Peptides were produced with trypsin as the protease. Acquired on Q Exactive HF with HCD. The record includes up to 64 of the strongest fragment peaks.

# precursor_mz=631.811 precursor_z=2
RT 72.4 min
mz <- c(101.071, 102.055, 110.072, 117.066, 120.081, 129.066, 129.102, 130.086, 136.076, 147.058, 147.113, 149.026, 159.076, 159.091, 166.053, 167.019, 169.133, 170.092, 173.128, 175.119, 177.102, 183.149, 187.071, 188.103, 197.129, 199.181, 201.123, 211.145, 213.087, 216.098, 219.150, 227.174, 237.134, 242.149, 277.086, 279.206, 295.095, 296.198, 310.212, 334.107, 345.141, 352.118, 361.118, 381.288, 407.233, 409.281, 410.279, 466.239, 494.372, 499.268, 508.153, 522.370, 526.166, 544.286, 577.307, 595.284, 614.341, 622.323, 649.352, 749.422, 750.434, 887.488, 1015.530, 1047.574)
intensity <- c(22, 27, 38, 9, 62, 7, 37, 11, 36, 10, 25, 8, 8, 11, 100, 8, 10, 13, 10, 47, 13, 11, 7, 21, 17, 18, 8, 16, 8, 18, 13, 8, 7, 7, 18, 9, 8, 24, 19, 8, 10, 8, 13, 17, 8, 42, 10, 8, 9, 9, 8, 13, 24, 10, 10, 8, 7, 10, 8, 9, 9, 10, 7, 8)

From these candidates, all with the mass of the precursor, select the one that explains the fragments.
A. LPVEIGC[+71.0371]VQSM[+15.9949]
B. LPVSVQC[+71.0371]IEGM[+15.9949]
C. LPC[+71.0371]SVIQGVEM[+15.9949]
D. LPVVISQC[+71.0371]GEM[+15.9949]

Answer: D
Matched b and y fragment ions: 3 for A, 4 for B, 3 for C and 8 for D.

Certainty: 90%
Peak labels: 166.05 [y(1)], 409.28 [b(4)], 102.06 [immonium E], 526.17 [y(4)], 296.20 [internal PVV], 101.07 [immonium Q], 310.21 [b(3)], 277.09 [y(2)-H2O], 381.29 [a(4)], 211.15 [b(2)], 361.12 [internal C[+71.0371]GE], 522.37 [b(5)], 183.15 [a(2)], 494.37 [a(5)], 508.15 [y(4)-H2O], 295.10 [y(2)], 352.12 [y(3)], 334.11 [y(3)-H2O]